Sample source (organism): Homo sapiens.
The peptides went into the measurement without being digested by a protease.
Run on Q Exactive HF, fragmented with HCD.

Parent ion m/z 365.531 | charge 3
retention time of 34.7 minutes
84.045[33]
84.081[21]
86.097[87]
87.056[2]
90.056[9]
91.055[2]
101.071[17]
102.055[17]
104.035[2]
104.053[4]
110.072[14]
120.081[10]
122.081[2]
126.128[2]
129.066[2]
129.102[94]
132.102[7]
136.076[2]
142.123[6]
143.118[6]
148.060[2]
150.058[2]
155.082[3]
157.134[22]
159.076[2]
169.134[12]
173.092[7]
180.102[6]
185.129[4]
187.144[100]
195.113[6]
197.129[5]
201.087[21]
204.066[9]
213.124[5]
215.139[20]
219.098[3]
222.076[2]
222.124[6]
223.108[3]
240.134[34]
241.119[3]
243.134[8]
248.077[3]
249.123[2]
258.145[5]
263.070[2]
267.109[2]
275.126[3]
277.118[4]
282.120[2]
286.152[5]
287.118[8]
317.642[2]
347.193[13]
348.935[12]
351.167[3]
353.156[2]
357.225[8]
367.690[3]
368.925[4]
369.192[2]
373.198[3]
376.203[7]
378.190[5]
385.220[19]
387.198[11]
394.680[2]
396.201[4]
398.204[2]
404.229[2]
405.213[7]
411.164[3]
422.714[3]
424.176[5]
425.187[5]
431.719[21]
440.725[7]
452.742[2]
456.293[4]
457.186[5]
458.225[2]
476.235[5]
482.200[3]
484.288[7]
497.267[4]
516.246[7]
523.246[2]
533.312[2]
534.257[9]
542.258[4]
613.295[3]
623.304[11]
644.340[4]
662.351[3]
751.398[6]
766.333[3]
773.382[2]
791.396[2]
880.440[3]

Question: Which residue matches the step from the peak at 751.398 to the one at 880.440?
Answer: The residue mass of glutamate (E) is 129.043, which matches the gap of 129.042.

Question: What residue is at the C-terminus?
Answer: A = alanine.

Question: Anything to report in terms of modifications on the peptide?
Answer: No reportable modification.

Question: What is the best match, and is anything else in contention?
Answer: TIEKFEKEA [0.99]

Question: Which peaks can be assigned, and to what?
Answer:
mz,ion
90.056,y1 +A
219.098,y2 +E
347.193,y3 +K
476.235,y4 +E
623.304,y5 +F
751.398,y6 +K
376.203,y6²⁺
880.440,y7 +E
440.725,y7²⁺
497.267,y8²⁺ +I
215.139,b2 +TI
201.087,y2-H2O
458.225,y4-H2O
367.690,y6-NH3²⁺
431.719,y7-H2O²⁺
197.129,b2-H2O
187.144,a2
405.213,int. EKF
533.312,int. KFEK
534.257,int. EKFE
84.045,immonium E-H2O
84.081,immonium K-NH3
86.097,immonium L/I
102.055,immonium E
120.081,immonium F

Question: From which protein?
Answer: Elongation factor 1-alpha 1 (EEF1A1, P68104), residues 38 to 46 (shared; other genes: 2).

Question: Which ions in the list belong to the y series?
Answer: y1, y2, y3, y4, y5, y6, y7 and y8.

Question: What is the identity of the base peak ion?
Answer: m/z 187.144 is a2: the first 2 residues (TI), charge 1+, minus CO.

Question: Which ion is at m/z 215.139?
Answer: m/z 215.139 is b2: the first 2 residues (TI), charge 1+.